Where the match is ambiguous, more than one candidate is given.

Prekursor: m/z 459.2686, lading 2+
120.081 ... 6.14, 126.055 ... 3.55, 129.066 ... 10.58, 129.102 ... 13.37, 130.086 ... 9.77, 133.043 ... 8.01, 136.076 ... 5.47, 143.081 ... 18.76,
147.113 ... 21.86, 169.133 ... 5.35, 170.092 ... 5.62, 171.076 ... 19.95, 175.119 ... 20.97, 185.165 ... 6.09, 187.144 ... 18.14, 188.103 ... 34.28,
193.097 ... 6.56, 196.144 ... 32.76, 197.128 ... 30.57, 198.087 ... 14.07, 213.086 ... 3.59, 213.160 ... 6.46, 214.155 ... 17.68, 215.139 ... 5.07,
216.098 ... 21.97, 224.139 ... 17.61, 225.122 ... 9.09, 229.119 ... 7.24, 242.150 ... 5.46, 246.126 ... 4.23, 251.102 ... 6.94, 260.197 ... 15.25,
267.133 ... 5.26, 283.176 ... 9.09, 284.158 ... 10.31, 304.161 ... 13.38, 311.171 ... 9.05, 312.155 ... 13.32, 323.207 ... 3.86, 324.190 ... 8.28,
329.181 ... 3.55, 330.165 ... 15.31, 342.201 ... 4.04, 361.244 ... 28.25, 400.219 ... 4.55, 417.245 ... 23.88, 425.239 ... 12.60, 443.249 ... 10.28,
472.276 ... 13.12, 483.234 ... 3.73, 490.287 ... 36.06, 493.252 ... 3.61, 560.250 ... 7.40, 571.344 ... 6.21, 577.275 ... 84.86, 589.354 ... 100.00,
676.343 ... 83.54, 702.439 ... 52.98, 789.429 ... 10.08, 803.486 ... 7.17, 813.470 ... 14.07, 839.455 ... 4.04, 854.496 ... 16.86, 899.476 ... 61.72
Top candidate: NTIVETLK, near certain, 99%
Precursor mass error: -0.3 ppm
Bond coverage: 7 of 7
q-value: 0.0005
Explained peaks: 129.102: y1-H2O; 130.086: y1-NH3; 147.113: y1; 188.103: a2; 198.087: b2-H2O; 216.098: b2; 260.197: y2; 311.171: b3-H2O; 312.155: b3-NH3; 324.190: internal IVE-H2O; 329.181: b3; 330.165: internal VET; 342.201: internal IVE; 361.244: y3; 443.249: internal TIVE; 472.276: y4-H2O; 490.287: y4; 571.344: y5-H2O; 589.354: y5; 702.439: y6; 803.486: y7

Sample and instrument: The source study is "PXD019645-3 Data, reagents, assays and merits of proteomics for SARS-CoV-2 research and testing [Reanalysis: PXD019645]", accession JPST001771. Cell lysates digested, peptides fractionated into many fractions (possibly stable isotope labelled), analysed by LC-MS/MS on an Orbitrap Fusion Lumos; reanalysed with MaxQuant. Conditions of this sample: material: cells. Proteins were cut into peptides with trypsin. Which instrument? Orbitrap Fusion Lumos.